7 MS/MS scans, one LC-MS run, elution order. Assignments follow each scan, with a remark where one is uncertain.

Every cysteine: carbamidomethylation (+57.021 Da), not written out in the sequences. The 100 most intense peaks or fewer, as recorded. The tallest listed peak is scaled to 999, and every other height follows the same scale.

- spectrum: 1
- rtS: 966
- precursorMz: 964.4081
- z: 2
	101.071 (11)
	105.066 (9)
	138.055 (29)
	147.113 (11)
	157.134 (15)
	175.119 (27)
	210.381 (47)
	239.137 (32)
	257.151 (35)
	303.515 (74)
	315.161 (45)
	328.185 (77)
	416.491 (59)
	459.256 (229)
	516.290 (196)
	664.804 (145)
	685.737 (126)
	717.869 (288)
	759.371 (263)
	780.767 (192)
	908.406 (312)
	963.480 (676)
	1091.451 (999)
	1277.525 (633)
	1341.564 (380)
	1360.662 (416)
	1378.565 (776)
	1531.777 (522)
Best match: AM[Oxidation]GSSVTWCGDAGDAQAAR isolated at M+1 [0.90]
Fragment matches: 101.071 Imm-Q, 175.119 y1, 516.290 y5, 759.371 y8, 1091.451 y11, 1277.525 y12, 1378.565 y13

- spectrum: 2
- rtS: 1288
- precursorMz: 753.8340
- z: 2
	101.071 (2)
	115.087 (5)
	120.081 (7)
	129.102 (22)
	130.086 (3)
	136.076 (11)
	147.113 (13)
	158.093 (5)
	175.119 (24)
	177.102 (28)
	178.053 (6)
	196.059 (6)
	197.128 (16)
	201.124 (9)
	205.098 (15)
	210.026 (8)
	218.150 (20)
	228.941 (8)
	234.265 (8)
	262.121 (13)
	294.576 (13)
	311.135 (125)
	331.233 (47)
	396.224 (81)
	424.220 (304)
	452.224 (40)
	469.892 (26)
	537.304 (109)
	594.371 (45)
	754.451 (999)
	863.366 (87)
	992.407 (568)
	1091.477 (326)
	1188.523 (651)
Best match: GFNPVEDAQD[Dehydrated]NYR [0.45] / GFNPVED[Dehydrated]AQDNYR [0.40]
Fragment matches under the best match: 101.071 Imm-Q, 120.081 Imm-F, 136.076 Imm-Y, 158.093 y1-NH3, 175.119 y1, 177.102 a2, 197.128 internal-PV, 205.098 b2, 262.121 internal-FN, 452.224 y3, 863.366 y7, 992.407 y8, 1091.477 y9, 1188.523 y10

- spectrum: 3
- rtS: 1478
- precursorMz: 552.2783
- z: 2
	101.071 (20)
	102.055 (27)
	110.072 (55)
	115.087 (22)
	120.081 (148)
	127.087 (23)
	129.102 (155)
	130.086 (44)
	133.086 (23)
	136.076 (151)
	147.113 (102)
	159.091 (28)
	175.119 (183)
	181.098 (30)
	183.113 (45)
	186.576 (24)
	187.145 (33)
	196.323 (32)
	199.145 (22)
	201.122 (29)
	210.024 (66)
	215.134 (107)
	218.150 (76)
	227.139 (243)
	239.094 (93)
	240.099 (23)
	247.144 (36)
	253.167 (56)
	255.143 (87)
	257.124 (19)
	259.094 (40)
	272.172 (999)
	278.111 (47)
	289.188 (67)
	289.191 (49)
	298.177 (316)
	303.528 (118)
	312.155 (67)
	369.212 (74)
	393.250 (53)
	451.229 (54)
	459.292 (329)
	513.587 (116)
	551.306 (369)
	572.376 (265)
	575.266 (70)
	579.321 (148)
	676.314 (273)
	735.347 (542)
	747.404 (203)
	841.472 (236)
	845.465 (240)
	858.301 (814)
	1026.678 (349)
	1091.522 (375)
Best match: [Formyl]-VVAAYNADPR [0.85] / something else [0.15]
Fragment matches: 136.076 Imm-Y, 175.119 y1, 199.145 a2, 227.139 b2, 255.143 y2-NH3, 272.172 y2, 298.177 b3, 369.212 b4, 735.347 y6

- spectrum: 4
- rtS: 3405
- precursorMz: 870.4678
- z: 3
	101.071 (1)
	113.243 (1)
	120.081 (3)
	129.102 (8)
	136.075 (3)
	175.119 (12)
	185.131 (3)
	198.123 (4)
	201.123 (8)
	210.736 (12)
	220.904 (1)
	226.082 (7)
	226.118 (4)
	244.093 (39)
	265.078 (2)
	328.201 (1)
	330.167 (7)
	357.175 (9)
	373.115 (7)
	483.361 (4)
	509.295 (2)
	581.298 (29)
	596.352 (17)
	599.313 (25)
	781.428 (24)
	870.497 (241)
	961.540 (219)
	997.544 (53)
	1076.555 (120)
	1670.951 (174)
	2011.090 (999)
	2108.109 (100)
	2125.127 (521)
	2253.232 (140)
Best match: [Formyl]-SQLKNPQDIEAQTTALQIASLRR [0.40] / something else [0.60]
Fragment matches: 101.071 Imm-Q, 175.119 y1, 198.123 internal-PQ-CO, 201.123 internal-SL, 226.082 b2-H2O, 226.118 internal-PQ, 244.093 b2, 357.175 b3, 581.298 b5-H2O, 599.313 b5, 997.544 y18-NH3++, 1670.951 y15, 2011.090 y18, 2108.109 y19-NH3, 2125.127 y19, 2253.232 y20

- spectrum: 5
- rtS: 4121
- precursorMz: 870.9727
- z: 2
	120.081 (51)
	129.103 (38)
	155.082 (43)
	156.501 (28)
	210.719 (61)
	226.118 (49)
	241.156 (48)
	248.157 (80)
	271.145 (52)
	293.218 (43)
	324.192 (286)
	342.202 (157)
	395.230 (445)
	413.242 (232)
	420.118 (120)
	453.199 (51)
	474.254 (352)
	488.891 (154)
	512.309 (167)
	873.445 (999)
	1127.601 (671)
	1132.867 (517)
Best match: [Formyl]-LVTAVGEVINKDPETK [0.40] / something else [0.60]
Fragment matches: 129.103 y1-H2O, 241.156 b2, 248.157 y2, 324.192 b3-H2O, 342.202 b3, 395.230 b4-H2O, 413.242 b4, 474.254 y4, 512.309 b5

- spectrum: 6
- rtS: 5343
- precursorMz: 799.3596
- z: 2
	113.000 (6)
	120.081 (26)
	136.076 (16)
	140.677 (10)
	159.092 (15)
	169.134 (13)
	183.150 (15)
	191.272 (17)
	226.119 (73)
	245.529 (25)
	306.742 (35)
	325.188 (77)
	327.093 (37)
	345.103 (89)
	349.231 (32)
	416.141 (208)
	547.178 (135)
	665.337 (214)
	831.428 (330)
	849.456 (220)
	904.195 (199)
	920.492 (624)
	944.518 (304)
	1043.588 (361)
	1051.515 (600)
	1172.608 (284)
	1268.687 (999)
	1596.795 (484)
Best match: [Formyl]-SDNAMMAALAAAGYGR [0.35] / something else [0.65]
Fragment matches: 136.076 Imm-Y, 327.093 b3-H2O, 345.103 b3, 416.141 b4, 547.178 b5, 665.337 y7, 849.456 y9, 920.492 y10, 1051.515 y11

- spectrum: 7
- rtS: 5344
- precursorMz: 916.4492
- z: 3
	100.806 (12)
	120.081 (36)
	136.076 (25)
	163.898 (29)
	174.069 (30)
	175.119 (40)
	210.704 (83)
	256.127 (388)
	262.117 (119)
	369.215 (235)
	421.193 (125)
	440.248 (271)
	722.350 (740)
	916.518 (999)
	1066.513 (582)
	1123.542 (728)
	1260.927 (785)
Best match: [Formyl]-VQLADAYLSGAELAGHGGSSLPEAYSR [0.40] / something else [0.60]
Fragment matches: 136.076 Imm-Y, 175.119 y1, 256.127 b2, 369.215 b3, 440.248 b4, 722.350 y6, 1066.513 y10, 1123.542 y11

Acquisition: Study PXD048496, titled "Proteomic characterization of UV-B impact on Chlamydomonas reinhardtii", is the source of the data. Origin (species): Chlamydomonas reinhardtii. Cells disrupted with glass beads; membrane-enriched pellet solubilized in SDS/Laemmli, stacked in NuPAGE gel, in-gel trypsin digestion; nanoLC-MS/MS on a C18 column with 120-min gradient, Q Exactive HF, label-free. Sample details: material: cells, membrane-enriched pellet; treatment: UV-B; time: 16 h; medium: High Salt Medium. Protease for the digest: trypsin. Instrument used: Q Exactive HF.